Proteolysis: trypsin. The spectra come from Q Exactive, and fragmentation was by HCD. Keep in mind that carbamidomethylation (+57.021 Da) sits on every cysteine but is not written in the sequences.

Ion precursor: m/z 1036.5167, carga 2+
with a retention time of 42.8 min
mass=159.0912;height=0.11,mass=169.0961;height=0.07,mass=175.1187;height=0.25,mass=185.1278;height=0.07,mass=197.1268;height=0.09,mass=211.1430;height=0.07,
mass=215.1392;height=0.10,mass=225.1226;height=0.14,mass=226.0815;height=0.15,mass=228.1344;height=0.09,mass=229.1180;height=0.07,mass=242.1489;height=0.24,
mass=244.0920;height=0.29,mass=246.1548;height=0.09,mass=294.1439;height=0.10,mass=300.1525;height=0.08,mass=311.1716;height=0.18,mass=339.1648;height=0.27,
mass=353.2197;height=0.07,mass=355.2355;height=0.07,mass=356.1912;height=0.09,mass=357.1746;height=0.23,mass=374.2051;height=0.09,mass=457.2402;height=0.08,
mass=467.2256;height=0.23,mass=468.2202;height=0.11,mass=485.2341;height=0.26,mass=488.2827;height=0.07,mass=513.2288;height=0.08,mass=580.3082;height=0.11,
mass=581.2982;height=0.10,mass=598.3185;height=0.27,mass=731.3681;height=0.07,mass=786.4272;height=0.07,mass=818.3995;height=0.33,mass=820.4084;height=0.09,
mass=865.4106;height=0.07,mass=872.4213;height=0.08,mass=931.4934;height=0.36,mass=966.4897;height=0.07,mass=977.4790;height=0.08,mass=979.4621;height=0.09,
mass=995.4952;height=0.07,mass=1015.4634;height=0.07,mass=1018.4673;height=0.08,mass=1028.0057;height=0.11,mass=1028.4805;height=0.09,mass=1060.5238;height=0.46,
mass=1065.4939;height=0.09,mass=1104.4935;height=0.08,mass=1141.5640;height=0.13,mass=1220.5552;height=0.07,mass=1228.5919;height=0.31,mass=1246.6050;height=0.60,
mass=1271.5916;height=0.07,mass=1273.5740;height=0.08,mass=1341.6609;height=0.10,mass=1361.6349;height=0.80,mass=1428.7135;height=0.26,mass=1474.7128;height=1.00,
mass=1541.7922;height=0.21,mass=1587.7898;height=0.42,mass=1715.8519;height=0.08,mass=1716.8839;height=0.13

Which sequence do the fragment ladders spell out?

Precursor neutral mass is 2071.019 Da (m/z 1036.5167, charge state 2+).

The y series is read from the C-terminus and starts from water plus a proton (19.018):
y1 175.1187: +156.1009 = R
y2 246.1548: +71.0361 = A
y4 488.2827: +242.1279 = a gap that fits E + L/I, or K + N (order open)
y6 731.3681: +243.0854 = a gap that fits D + Q, or E + N, or G + W (order open)
y7 818.3995: +87.0314 = S
y8 931.4934: +113.0939 = L/I
y9 1060.5238: +129.0304 = E
y10 1246.6050: +186.0812 = W
y11 1361.6349: +115.0299 = D
y12 1474.7128: +113.0779 = L/I
y13 1587.7898: +113.0770 = L/I
y14 1715.8519: +128.0621 = Q
From the last y ion to the whole peptide (MH+): 356.17 = a gap that this step does not resolve

b fragments, read from the N-terminus, starting with one proton (1.007):
b2 244.0920: +243.0847 = a gap that fits D + Q, or E + N, or G + W (order open)
b3 357.1746: +113.0826 = L/I
b4 485.2341: +128.0595 = Q
b5 598.3185: +113.0844 = L/I
b ion 1141.5640: +543.2455 = a gap that this step does not resolve
b ion 1341.6609: +200.0969 = a gap that fits A + E, or L/I + S, or T + V (order open)

Partial sequence: [gap 243.0847]LQLLDWELS[gap 243.0854][gap 242.1279]AR. L stands for leucine or isoleucine, which have the same mass.

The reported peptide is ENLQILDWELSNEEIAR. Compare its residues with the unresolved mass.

243.0847 Da is EN, whose residues add up to 243.086.
243.0854 Da is NE, whose residues add up to 243.086.
242.1279 Da is EI, whose residues add up to 242.127.
Its calculated mass is 2071.022 Da, and the precursor gives 2071.019.

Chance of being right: 0.99
Interpreted peaks:
m/z 175.1187: y1
m/z 246.1548: y2
m/z 488.2827: y4
m/z 731.3681: y6
m/z 818.3995: y7
m/z 931.4934: y8
m/z 1060.5238: y9
m/z 1246.6050: y10
m/z 1361.6349: y11
m/z 1474.7128: y12
m/z 1587.7898: y13
m/z 1715.8519: y14
m/z 244.0920: b2
m/z 357.1746: b3
m/z 485.2341: b4
m/z 598.3185: b5
m/z 1141.5640: b9
m/z 1341.6609: b11
m/z 457.2402: y8-H2O++
m/z 1228.5919: y10-H2O
m/z 226.0815: b2-H2O
m/z 339.1648: b3-H2O
m/z 467.2256: b4-H2O
m/z 580.3082: b5-H2O
m/z 581.2982: b5-NH3
m/z 995.4952: b8-NH3
m/z 1028.0057: p-NH3++
m/z 185.1278: int. IA
m/z 228.1344: int. NL
m/z 229.1180: int. LD
m/z 242.1489: int. LQ
m/z 355.2355: int. LQI
m/z 356.1912: int. NLQ
m/z 159.0912: immonium W